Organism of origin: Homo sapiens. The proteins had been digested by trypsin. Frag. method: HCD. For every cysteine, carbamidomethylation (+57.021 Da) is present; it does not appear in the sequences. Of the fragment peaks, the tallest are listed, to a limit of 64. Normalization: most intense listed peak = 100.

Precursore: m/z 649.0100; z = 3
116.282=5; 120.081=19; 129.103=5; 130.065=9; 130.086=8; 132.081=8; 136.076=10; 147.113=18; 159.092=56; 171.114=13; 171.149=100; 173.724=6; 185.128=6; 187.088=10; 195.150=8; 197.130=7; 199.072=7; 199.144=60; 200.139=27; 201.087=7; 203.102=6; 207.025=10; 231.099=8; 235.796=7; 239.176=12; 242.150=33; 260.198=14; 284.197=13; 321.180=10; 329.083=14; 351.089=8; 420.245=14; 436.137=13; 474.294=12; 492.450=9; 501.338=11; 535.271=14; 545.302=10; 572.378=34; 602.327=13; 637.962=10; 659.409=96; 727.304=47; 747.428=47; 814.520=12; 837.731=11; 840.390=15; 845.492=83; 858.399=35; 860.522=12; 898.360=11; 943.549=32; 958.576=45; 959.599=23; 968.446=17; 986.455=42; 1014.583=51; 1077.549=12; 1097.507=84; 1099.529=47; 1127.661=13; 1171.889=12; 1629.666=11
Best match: ESGDREALQLWSALQLK at M+1, 90%
Bonds covered: 8 of 16
Species: Homo sapiens
Neutral mass: 1944.008 Da (M+1 peak)
Order not fixed by the main ion series: E1-L8, L14-Q15
Assignments: y1-H2O = 129.10, y1-NH3 = 130.09, y1 = 147.11, imm(W) = 159.09, internal-AL = 185.13, b2-H2O = 199.07, internal-EA = 201.09, internal-LQ = 242.15, y2 = 260.20, y4 = 501.34, y5 = 572.38, y6 = 659.41, b7-H2O = 727.30, b8-H2O = 840.39, y7 = 845.49, b8 = 858.40, y8 = 958.58, b9-H2O = 968.45, b9 = 986.46, b10 = 1099.53